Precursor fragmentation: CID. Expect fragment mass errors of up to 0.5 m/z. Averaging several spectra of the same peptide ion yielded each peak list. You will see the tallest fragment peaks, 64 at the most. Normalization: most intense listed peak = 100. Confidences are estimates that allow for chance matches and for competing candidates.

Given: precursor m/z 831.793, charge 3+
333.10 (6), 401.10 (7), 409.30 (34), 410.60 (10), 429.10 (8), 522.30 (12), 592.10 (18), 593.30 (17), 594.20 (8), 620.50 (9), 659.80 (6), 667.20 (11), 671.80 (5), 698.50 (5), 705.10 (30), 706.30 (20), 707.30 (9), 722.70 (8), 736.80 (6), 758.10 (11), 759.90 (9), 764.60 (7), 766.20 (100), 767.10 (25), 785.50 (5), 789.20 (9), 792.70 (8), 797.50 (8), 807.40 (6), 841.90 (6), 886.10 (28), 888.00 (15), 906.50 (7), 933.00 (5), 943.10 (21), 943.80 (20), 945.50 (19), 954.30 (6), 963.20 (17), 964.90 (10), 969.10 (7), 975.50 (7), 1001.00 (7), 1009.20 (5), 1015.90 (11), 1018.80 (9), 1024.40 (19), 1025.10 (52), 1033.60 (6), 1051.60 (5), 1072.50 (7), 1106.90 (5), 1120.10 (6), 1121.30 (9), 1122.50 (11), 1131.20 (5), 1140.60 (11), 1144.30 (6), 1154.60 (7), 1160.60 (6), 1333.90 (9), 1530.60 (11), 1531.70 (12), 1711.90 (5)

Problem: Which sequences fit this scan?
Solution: QGFIYLLQPTPELWTLALPHR (prob. 0.99)

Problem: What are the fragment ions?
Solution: 766.20: y13(2+) | 409.30: y3 | 705.10: b6-NH3 | 943.10: y16(2+) | 1024.40: y17(2+) | 945.50: b8-H2O | 592.10: b5-NH3 | 963.20: b8 | 1531.70: y13 isotope | 522.30: y4 | 1530.60: y13 | 667.20: y11(2+) | 789.20: y20(3+) or y7-H2O | 429.10: b4-NH3 | 975.50: y8-H2O | 1154.60: y19(2+) | 333.10: b3 | 807.40: y7

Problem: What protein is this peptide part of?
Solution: tRNA (adenine(58)-N(1))-methyltransferase catalytic subunit trm61 (cpd1, O14307), residues 63 to 83.

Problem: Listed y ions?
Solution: y3, y4, y7, y11, y13, y16, y17 and y19.

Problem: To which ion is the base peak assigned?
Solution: Peak m/z 766.20 -> y13(2+): the last 13 residues (PTPELWTLALPHR), charge 2+.

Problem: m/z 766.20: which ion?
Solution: The annotation at m/z 766.20 is y13(2+), which stands for the last 13 residues (PTPELWTLALPHR), charge 2+.